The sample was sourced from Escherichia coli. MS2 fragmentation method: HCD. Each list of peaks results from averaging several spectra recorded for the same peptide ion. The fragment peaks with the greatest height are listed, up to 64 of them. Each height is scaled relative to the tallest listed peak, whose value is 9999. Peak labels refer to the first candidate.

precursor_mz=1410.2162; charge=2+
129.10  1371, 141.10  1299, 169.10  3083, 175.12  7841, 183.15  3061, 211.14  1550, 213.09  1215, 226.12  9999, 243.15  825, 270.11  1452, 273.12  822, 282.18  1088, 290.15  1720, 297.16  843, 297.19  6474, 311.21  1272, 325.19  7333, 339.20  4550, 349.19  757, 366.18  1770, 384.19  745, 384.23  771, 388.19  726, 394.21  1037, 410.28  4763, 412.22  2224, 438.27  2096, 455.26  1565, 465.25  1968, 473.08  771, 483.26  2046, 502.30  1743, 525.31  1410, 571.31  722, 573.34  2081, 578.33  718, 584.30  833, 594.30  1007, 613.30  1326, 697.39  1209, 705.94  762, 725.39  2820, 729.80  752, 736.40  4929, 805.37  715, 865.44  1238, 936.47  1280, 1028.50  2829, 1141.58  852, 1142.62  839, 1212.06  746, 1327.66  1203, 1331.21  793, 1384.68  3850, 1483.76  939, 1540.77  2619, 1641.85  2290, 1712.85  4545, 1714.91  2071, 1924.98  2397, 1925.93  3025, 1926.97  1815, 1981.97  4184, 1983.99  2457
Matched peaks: y1 +R (175.12), y2 +D (290.15), y4 +LV (502.30), y5 +A (573.34), y6 +Y (736.40), y7 +E (865.44), y8 +Y (1028.50), y9 +I (1141.58), y10 +W (1327.66), y11 +G (1384.68), y12 +V (1483.76), y13 +G (1540.77), y14 +T (1641.85), y15 +A (1712.85), y17 +PD (1924.98), y18 +G (1981.97), b2 +LP (211.14), b3 +A (282.18), b4 +G (339.20), b5 +V (438.27), b6 +S (525.31), b8 +AE (725.39), y2-NH3 (273.12), b7-H2O (578.33), a2 (183.15), a4 (311.21), a5 (410.28), a8 (697.39), internal PA-CO (141.10), internal PA (169.10), internal PD (213.09), internal PAG (226.12), internal GPD (270.11), internal PAGV (325.19), internal PAGVS (412.22), internal PAGVSA (483.26)
Possible sequences:
  LPAGVSAELGPDATGVGWIYEYALVDR | very high
Chemical formula: C129H195N31O40
Calculated monoisotopic mass: 2818.4178 Da
Intensity explained: 72%
Backbone bonds with an ion: 22 of 26
Source protein: Cation efflux system protein CusA (cusA, P38054)
Species: Escherichia coli
Stretches of unproven order: L1-P2, A7-E8, P11-D12, L24-V25